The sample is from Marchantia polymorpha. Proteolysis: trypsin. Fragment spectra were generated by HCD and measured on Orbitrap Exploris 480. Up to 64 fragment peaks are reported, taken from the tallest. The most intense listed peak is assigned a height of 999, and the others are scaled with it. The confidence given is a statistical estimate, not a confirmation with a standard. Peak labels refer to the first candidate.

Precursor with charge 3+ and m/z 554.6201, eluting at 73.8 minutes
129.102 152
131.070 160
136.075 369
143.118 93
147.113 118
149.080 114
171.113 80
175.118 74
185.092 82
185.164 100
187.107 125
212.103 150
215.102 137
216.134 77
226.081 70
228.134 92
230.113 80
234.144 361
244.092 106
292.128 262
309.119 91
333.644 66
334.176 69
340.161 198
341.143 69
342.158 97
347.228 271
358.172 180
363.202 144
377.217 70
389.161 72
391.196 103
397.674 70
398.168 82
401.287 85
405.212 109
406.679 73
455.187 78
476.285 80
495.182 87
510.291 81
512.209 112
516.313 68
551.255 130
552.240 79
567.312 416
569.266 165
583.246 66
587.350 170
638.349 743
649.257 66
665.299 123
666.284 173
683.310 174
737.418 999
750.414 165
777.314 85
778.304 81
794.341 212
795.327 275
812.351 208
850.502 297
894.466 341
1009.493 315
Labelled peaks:
ion	m/z
y1 +K	147.113
y2 +S	234.144
y3 +L	347.228
y4 +Y	510.291
y5 +G	567.312
y6 +A	638.349
y7 +V	737.418
y8 +I	850.502
b2 +QT	230.113
b4 +AG	358.172
b6 +PN	569.266
b7 +N	683.310
b8 +E	812.351
y1-H2O	129.102
y2-H2O	216.134
b2-H2O	212.103
b4-H2O	340.161
b4-NH3	341.143
b6-H2O	551.255
b6-NH3	552.240
b7-H2O	665.299
b7-NH3	666.284
b8-H2O	794.341
b8-NH3	795.327
int VA-CO	143.118
int VA	171.113
int NE-H2O	226.081
int VAG	228.134
int NE	244.092
int AGY	292.128
int GYL	334.176
int VAGY	391.196
int AGYL	405.212
int PNNE	455.187
imm. Y	136.075
Peptide call: QTAGPNNEIVAGYLSK [99%]
PTMs: none
Precursor mass error: -2.2 ppm
Explained intensity: 69%
Cleavages seen: 12 of 15
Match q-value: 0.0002
Precursor neutral mass: 1660.838 Da
Peptide ends: one end was not made by the enzyme
Order taken from the database: Q1-T2, A3-G4, P5-N6